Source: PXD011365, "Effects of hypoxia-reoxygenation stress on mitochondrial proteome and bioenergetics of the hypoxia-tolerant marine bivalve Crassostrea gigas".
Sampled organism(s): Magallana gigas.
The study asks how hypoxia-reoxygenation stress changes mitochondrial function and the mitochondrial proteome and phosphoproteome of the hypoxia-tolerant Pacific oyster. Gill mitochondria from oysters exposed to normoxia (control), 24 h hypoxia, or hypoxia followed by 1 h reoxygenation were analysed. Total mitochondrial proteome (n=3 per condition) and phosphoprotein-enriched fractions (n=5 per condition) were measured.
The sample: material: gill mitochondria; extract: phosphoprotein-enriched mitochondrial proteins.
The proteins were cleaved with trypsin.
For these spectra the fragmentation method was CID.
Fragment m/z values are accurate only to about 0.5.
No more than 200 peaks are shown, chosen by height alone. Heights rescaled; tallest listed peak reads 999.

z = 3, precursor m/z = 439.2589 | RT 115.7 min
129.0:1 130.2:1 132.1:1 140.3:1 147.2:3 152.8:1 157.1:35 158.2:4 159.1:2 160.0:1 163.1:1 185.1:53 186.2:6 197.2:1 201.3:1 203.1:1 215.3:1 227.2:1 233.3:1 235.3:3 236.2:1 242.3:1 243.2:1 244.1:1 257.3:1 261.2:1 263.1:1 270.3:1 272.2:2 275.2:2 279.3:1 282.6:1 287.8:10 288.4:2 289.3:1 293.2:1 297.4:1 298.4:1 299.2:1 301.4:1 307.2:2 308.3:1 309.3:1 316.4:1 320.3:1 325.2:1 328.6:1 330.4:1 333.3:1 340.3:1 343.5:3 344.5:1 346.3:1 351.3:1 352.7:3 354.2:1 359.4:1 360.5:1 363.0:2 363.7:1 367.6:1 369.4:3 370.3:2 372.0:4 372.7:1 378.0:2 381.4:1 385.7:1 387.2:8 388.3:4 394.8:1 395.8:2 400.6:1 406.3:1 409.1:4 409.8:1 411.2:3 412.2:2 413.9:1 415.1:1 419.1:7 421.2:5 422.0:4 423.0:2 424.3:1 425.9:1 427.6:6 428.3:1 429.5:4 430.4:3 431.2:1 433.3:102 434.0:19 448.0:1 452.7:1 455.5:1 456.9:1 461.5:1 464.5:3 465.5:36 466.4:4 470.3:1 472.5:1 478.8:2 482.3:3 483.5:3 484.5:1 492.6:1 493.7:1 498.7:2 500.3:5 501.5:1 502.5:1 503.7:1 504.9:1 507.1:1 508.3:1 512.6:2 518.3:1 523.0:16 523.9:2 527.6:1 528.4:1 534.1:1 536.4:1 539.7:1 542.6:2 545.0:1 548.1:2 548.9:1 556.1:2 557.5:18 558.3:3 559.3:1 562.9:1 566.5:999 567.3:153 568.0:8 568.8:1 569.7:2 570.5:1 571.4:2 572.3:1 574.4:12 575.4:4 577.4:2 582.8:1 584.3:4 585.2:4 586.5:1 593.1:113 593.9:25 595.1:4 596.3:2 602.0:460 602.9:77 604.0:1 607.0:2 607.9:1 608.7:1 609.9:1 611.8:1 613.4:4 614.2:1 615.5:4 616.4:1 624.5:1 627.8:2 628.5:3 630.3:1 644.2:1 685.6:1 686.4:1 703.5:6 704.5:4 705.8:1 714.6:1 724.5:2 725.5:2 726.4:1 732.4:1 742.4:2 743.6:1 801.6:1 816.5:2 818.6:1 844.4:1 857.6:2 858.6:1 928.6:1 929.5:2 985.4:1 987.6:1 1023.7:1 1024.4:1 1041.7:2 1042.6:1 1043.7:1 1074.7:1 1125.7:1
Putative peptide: DRDLIIDSLKK
Assignment confidence: 60%
Measured neutral mass: 1314.755 Da
Marked peaks:
  433.3 parent-18^3
  185.1 b3-18^2
  465.5 y8^2